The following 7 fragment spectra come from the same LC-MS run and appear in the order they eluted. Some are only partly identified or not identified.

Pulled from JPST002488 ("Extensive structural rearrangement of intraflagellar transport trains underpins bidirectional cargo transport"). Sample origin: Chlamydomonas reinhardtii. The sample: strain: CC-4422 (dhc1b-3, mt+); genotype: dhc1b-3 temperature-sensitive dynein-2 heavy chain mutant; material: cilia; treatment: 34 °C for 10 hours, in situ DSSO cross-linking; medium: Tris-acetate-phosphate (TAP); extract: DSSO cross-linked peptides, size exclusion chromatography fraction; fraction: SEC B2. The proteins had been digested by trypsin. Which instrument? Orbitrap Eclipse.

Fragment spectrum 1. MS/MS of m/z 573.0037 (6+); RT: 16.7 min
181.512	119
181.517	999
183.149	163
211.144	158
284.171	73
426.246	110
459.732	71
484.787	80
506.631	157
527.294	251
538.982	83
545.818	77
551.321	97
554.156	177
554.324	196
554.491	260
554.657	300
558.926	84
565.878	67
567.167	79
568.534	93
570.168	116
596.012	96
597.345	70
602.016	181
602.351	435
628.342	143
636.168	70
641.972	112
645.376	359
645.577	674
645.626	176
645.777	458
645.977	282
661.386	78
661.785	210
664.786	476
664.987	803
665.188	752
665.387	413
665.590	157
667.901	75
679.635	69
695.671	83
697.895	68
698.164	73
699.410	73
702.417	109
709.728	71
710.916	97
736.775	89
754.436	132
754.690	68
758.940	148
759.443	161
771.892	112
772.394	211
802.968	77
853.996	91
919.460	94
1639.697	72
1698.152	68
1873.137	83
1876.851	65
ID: IPPLKVAPQHVKPSHPPIASLLKENLTTAAHK
Confidence in the match: 0.90
Explained intensity: 19%
Taxon: Chlamydomonas reinhardtii
Residues whose order the peaks leave open: P3-H15, P17-L21, L22-L26, H31-K32
Annotation: y2+ 284.171; y4+ 426.246; y5+ 527.294; y6+ 628.342; y16++ 853.996; y17+++ 602.016; y31^6 554.156; b2+ 211.144; b21+++ 736.775; a2+ 183.149; precursor-NH3^6 570.168; y31^6 iso1 554.324; y31^6 iso2 554.491; y31^6 iso3 554.657

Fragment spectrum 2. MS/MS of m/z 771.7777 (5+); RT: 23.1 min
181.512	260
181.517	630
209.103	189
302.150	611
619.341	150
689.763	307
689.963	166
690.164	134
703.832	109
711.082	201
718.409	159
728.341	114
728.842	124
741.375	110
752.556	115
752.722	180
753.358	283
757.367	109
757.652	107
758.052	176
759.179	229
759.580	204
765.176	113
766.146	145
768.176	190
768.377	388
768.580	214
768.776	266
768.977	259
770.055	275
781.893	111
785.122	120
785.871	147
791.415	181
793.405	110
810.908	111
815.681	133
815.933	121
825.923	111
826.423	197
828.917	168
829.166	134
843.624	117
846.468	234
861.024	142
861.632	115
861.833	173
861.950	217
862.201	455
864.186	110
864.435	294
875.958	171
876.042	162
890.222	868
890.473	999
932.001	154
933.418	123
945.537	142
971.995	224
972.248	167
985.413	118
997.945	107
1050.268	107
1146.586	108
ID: HATNAM[Oxidation]EGQLHSLSAANDQLVTHMAGHAVQVTTLER
Confidence in the match: 0.60
Annotation: y5+ 619.341; y6+ 718.409; y7+ 846.468; y8+ 945.537; y15++ 825.923; y17++ 932.001; b2+ 209.103; b13++ 703.832; precursor-H2O^5 768.176; precursor-NH3^5 768.377; precursor-NH3^5 iso1 768.580; precursor-NH3^5 iso2 768.776; precursor-NH3^5 iso3 768.977; y15++ iso1 826.423

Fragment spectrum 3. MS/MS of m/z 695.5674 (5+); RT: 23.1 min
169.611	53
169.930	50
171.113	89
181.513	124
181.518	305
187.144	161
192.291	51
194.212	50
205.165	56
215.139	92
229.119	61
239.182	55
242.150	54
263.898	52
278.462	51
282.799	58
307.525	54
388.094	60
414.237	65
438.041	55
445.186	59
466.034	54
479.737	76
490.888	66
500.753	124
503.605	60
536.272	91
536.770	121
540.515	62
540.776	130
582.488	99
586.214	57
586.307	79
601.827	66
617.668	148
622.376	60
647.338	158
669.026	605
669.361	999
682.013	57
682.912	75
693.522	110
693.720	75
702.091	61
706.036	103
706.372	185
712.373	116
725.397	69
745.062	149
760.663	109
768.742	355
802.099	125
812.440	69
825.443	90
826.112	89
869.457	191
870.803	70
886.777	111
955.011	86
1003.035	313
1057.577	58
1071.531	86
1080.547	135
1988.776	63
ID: TLQAMNPLMAVAVEPGPPHAAALLPAQHPHHTR
Confidence in the match: 0.90
Explained intensity: 49%
Taxon: Chlamydomonas reinhardtii
Residues whose order the peaks leave open: T1-L2, Q3-A4, M5-L8, V13-E14, P15-G16, P17-L24, P25-H28, P29-R33
Annotation: y5+ 647.338; y9+ 1080.547; y9++ 540.776; y17+++ 617.668; y19++ 1003.035; y19+++ 669.026; y21+++ 745.062; y22+++ 768.742; y24+++ 825.443; b2+ 215.139; b4+ 414.237; b8+ 869.457; b10+ 1071.531; a2+ 187.144; internal AVA 242.150; internal QAMN 445.186; y19+++ iso1 669.361

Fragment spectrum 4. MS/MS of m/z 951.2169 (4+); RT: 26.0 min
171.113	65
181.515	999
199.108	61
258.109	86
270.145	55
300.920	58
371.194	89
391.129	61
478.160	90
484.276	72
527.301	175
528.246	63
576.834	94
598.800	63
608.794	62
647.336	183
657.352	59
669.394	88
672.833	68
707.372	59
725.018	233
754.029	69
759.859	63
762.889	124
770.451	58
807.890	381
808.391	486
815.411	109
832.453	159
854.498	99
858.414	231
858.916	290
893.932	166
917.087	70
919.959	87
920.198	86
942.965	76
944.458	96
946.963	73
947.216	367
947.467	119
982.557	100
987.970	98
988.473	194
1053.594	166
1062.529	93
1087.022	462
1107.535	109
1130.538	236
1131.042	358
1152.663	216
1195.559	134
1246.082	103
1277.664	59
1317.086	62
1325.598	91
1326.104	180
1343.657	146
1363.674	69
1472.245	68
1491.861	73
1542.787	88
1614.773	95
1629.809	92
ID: AEGLIKELQAVC[Carbamidomethyl]TESPTSTATPSSPGQGGDGKPMIMR
Confidence in the match: 0.99
Explained intensity: 67%
Taxon: Chlamydomonas reinhardtii
Residues whose order the peaks leave open: A1-G3, K6-L8, C12-T13, P16-T17, P22-S24, P25-D30, G31-K32, P33-R37
Annotation: y5+ 647.336; y7+ 832.453; y13+ 1343.657; y16+ 1614.773; y16++ 807.890; y17++ 858.414; y18++ 893.932; y19++ 944.458; y20++ 987.970; y22++ 1087.022; y22+++ 725.018; y23++ 1130.538; y23+++ 754.029; y26++ 1325.598; y27+++ 917.087; b3+ 258.109; b4+ 371.194; b5+ 484.276; b8+ 854.498; b9+ 982.557; b10+ 1053.594; b10++ 527.301; b11+ 1152.663; b11++ 576.834; b13++ 707.372; b14+ 1542.787; b15+ 1629.809; b15++ 815.411; y26-NH3++ 1317.086; b14-H2O++ 762.889; precursor-NH3++++ 946.963; internal GL 171.113; internal PT 199.108; internal ATP 270.145; internal C[Carbamidomethyl]TE 391.129; internal C[Carbamidomethyl]TES 478.160; y16++ iso1 808.391; y17++ iso1 858.916; y20++ iso1 988.473; y23++ iso1 1131.042; y26++ iso1 1326.104

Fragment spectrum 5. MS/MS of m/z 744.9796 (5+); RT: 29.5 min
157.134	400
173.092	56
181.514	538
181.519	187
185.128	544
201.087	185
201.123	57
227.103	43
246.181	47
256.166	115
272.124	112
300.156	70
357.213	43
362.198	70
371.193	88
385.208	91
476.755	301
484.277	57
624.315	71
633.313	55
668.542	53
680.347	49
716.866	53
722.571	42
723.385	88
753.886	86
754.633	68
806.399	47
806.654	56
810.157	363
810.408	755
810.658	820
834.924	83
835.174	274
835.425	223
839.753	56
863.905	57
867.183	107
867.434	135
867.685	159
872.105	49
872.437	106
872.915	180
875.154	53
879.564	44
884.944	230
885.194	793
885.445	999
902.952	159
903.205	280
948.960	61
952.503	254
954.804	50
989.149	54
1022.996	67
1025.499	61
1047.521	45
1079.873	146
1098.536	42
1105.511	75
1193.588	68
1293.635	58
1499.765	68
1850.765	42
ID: LAAEVPEFHLVLGGHDHHYVSAFIEPHNNLMVK
Confidence in the match: 0.90
Explained intensity: 27%
Taxon: Chlamydomonas reinhardtii
Residues whose order the peaks leave open: L1-A2, E7-L10, V11-V20, S21-E25, P26-M31, V32-K33
Annotation: y2+ 246.181; y8+ 952.503; y8++ 476.755; y13+ 1499.765; y23+++ 872.105; y27+++ 1047.521; y28+++ 1079.873; b2+ 185.128; b3+ 256.166; b4+ 385.208; b5+ 484.277; b17-H2O++ 902.952; a2+ 157.134; a4+ 357.213; internal AAE 272.124; internal AEV 300.156; internal AAEV 371.193; internal PEFHL 624.315; internal PEFHLV 723.385; y23+++ iso1 872.437

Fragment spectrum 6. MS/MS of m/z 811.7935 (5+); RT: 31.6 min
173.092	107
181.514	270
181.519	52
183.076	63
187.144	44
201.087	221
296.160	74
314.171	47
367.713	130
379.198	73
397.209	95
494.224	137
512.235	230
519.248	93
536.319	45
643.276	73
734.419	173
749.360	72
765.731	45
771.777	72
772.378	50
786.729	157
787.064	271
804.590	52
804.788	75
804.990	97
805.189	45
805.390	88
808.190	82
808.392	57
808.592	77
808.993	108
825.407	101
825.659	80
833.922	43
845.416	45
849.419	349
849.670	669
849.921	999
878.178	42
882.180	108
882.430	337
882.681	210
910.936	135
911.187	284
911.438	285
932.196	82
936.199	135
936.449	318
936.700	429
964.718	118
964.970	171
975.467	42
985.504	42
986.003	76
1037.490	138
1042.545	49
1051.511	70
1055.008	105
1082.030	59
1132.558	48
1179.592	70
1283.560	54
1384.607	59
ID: EALTDMPPRAEEELDPVTLHNSALINM[Oxidation]DSDPTGGFKK
Confidence in the match: 0.60
Annotation: y5+ 536.319; y7+ 734.419; y7++ 367.713; y10+ 1051.511; y22++ 1179.592; y22+++ 786.729; y35^5 771.777; b2+ 201.087; b3+ 314.171; b2-H2O+ 183.076; b3-H2O+ 296.160; b4-H2O+ 397.209; b5-H2O+ 512.235; b6-H2O+ 643.276; a2+ 173.092; precursor-H2O^5 808.190; precursor-NH3^5 808.392; y22+++ iso1 787.064; precursor-NH3^5 iso1 808.592

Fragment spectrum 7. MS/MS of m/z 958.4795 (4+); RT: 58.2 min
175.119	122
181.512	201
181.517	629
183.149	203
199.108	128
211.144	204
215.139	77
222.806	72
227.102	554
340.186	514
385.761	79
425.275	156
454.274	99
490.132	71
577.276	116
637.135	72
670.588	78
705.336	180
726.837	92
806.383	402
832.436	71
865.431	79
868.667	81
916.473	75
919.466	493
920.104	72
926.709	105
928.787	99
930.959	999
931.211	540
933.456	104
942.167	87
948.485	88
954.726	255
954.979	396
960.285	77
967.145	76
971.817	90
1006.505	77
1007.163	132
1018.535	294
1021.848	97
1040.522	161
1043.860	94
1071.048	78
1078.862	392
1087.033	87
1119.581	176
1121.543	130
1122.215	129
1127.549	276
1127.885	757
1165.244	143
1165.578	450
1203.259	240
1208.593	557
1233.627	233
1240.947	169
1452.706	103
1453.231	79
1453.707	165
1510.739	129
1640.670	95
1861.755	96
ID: LPELFDVDAVIERYPTTYKESMNTVLTQEC[Carbamidomethyl]IR
Confidence in the match: 0.90
Explained intensity: 22%
Taxon: Chlamydomonas reinhardtii
Residues whose order the peaks leave open: L1-P2, L4-M22, E29-I31
Annotation: y1+ 175.119; y4+ 577.276; y5+ 705.336; y6+ 806.383; y7+ 919.466; y8+ 1018.535; y9+ 1119.581; y10+ 1233.627; b2+ 211.144; b3+ 340.186; a2+ 183.149